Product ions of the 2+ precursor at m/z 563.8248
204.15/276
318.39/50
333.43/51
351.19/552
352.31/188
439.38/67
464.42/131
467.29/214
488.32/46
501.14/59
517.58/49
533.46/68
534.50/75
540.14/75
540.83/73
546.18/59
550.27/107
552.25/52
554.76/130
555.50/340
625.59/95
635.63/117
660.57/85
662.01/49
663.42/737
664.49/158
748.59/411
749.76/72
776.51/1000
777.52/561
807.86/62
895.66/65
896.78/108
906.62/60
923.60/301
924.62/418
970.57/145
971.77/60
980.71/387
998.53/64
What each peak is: y2 204.15, y3 351.19, y3 isotope 352.31, a3 439.38, y4 464.42, b3 467.29, p-H2O²⁺ 554.76, y6 660.57, b5 663.42, b5 isotope 664.49, b6 776.51, b6 isotope 777.52, a7 895.66, b7-NH3 906.62, b7 923.60, y8 970.57, y8 isotope 971.77, b8 980.71
Top candidate: RYFPVIFGK (99%)
Molecular formula: C57H83N13O11; Calculated monoisotopic mass: 1125.6335 Da; Cleavages seen: 6 of 8; From protein: Melanoma-associated antigen 9 (MAGEA9, P43362); Protein positions: 144-152; Organism: Homo sapiens; Residues whose order the peaks leave open: Y2-F3, P4-V5

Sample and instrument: This sample is of Homo sapiens origin. The protease here was trypsin. Acquisition details: instrument LTQ Orbitrap Velos, fragmentation CID. The fragment scans are low resolution (about ±0.5 m/z).